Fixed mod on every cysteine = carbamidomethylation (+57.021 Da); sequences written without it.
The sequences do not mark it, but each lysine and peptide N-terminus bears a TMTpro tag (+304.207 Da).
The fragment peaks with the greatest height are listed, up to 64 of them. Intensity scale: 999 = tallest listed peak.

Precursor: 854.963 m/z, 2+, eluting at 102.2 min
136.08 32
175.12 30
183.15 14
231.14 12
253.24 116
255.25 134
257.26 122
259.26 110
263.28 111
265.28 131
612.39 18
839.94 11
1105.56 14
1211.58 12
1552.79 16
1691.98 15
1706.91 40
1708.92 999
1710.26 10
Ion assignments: 136.08 Imm-Y; 175.12 y1; 612.39 y5; 1105.56 y10; 1211.58 b9; 1708.92 precursor
Best candidate: GIEGAYSDNPIIR
ID confidence: fairly high, 90%
Modified residues: only the fixed ones | Molecular formula: C69[13C]7H122N18[15N]2O24 | Theoretical neutral mass: 1707.9116 Da | Share of listed intensity explained: 57% | Bond coverage: 4 of 12 | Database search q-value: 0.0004 | Precursor neutral mass: 1707.911 Da | Order not fixed by the main ion series: G1-E3, G4-D8, P10-I12

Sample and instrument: Sample organism: Cricetulus griseus. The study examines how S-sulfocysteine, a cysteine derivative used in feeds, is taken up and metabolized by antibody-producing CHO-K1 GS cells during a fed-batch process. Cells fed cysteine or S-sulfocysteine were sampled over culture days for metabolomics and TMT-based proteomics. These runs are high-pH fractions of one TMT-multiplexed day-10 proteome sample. Experimental condition: run type: fraction series; strain: CHO-K1 GS; material: cells; extract: tryptic peptides, high pH reversed-phase fraction; fraction: fraction 2. enzyme=trypsin. The instrument in this experiment was timsTOF Pro.